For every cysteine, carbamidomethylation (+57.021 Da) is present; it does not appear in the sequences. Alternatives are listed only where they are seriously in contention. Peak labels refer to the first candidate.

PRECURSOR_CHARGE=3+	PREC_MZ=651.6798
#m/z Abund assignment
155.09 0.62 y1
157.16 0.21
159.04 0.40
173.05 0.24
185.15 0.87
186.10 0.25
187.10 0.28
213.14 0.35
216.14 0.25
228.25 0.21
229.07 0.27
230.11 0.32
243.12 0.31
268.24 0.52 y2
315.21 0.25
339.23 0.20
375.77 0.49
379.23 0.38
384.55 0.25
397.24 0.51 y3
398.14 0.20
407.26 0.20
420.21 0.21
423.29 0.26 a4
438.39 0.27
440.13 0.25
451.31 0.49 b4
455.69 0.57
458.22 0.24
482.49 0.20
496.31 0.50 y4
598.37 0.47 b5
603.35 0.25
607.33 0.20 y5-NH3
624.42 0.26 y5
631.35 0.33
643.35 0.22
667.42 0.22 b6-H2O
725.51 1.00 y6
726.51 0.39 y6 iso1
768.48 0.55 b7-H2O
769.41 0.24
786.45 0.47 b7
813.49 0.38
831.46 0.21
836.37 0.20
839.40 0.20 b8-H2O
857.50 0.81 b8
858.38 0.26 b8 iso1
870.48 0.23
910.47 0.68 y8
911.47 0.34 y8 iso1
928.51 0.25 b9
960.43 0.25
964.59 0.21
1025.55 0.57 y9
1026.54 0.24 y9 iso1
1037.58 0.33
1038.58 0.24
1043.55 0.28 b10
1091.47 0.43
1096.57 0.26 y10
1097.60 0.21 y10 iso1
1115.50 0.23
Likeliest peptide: K(+8.01)SQVFSTAADGQTQVEIK(+8.01), 99%
PTMs: a heavy SILAC label on K1 and a heavy SILAC label on K18
Chemical formula: C71[13C]12H137N19[15N]4O30
Calculated monoisotopic mass: 1952.0186 Da
Explained intensity: 48%
Bond coverage: 12 of 17
Protein: Stress-70 protein, mitochondrial (HSPA9, P38646)
Location: 468-485
Protein's organism: Homo sapiens
Residues whose order the peaks leave open: K1-V4, S6-T7, G11-Q12

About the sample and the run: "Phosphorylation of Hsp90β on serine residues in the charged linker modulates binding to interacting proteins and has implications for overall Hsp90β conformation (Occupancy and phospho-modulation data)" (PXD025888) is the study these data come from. Sample: Homo sapiens. Instrument: Orbitrap Fusion. Fragments were measured at unit resolution, so match them within 0.5 m/z.